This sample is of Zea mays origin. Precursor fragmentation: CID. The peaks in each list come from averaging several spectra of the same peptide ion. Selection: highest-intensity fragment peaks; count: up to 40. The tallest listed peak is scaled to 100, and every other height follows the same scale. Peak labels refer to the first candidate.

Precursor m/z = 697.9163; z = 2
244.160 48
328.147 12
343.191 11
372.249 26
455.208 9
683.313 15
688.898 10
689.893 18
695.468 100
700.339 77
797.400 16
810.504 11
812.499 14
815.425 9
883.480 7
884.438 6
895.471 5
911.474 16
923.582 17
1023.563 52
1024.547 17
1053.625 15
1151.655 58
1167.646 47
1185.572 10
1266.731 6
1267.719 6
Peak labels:
244.160 y2 +PK
372.249 y3 +K
695.468 y6 +PLL
810.504 y7 +D
923.582 y8 +L
1167.646 y10 +N(deam)E
1266.731 y11 +V
343.191 b3 +KVN(deam)
700.339 b6 +ELD
797.400 b7 +P
1023.563 b9 +LL
1151.655 b10 +K
455.208 b4-NH3
683.313 b6-NH3
688.898 precursor-H2O++
1267.719 y11 isotope
Proposed peptide: KVN(deam)ELDPLLKPK
Estimated confidence: high
Alternatives: -
Calculated mass: 1393.8181 Da; Residues whose order the peaks leave open: P11-K12